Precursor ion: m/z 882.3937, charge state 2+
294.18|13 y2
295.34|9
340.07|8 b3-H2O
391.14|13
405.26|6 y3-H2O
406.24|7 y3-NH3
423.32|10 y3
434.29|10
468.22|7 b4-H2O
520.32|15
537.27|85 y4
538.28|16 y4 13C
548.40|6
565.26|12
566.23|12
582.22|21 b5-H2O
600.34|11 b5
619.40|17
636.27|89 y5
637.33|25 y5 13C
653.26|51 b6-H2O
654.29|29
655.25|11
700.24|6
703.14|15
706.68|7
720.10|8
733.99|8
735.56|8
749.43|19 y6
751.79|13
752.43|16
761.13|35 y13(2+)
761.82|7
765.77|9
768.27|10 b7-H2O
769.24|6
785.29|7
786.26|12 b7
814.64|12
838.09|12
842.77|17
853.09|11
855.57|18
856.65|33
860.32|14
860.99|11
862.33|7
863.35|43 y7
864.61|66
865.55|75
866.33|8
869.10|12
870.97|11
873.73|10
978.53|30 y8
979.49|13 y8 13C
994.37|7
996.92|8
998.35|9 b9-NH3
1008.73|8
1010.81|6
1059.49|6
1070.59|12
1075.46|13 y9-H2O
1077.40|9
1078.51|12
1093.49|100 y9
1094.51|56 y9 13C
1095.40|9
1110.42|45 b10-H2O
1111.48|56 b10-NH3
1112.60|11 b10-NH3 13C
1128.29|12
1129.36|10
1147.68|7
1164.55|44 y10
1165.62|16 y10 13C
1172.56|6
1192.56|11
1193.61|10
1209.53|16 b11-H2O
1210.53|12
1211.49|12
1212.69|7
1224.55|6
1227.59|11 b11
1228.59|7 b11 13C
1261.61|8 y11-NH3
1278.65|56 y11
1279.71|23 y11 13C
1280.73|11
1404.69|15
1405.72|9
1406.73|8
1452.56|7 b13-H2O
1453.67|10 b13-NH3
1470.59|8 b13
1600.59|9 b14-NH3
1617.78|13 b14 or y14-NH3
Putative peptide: ENNQNADDNIVNEFK (prob. 99%)
Molecular formula: C72H110N22O30
Mass error: -1.7 ppm
Intensity explained: 57%
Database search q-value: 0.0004
Measured neutral mass: 1762.773 Da
Order not fixed by the main ion series: E1-N2, N3-Q4, F14-K15

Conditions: Biological source: Clostridioides difficile 050-P50-2011. The study examines how Clostridioides difficile adapts to iron limitation and what role the ferric uptake regulator Fur plays, using transcriptomics, proteomics and metabolomics. Wild type and a fur mutant were grown in minimal medium with low (0.2 µM) or high (15 µM) iron and harvested in exponential phase. Sample conditions: material: cells (cytoplasmic proteome); genotype: wild type; treatment: high iron; dose: 15 µM iron; time: exponential growth phase; medium: Clostridium difficile minimal medium (CDMM). The proteins underwent trypsin digestion. Acquisition details: instrument LTQ Orbitrap Elite, fragmentation CID. Fragment m/z values are accurate only to about 0.5.